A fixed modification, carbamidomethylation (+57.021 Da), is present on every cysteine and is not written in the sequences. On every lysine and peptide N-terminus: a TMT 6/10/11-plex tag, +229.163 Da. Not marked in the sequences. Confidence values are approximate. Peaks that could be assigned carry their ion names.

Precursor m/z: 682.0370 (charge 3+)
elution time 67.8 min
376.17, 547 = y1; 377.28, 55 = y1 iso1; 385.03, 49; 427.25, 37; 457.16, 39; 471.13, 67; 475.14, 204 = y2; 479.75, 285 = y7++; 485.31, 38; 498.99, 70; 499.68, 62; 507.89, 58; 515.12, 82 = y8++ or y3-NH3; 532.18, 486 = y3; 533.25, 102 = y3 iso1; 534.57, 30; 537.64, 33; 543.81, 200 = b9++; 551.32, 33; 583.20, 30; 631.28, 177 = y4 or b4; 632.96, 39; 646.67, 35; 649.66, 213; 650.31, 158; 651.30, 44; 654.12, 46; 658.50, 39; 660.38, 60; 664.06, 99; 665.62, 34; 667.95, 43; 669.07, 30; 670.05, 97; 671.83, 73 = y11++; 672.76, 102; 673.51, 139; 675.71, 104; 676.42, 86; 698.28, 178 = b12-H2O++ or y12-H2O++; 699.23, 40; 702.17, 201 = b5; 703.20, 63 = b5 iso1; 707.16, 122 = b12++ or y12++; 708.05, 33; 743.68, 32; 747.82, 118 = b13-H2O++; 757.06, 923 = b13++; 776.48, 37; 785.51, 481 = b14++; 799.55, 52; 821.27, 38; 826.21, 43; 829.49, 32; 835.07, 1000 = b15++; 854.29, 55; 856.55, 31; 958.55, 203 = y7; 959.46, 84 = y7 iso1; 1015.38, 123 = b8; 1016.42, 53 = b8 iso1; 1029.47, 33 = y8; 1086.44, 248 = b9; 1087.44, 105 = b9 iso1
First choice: SAQDAPSEAPTEVGVK
Conf.: 0.99
Calculated monoisotopic mass: 2043.0890 Da
Precursor error: +0.1 ppm
Explained intensity: 73%
Bond coverage: 6 of 15
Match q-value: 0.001
Precursor neutral mass: 2043.089 Da
Specificity: one end was not made by the enzyme

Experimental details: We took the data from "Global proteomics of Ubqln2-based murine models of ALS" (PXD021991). The study covers Homo sapiens and Mus musculus. Sample conditions: material: hippocampus; tmt channels: Ubqln2 knockout and wild type littermates mixed; method: TMT10-plex SPS-MS3, Orbitrap Fusion; fraction: 7. The proteins underwent trypsin digestion. The fragmentation method was CID. Fragment m/z values are accurate only to about 0.5.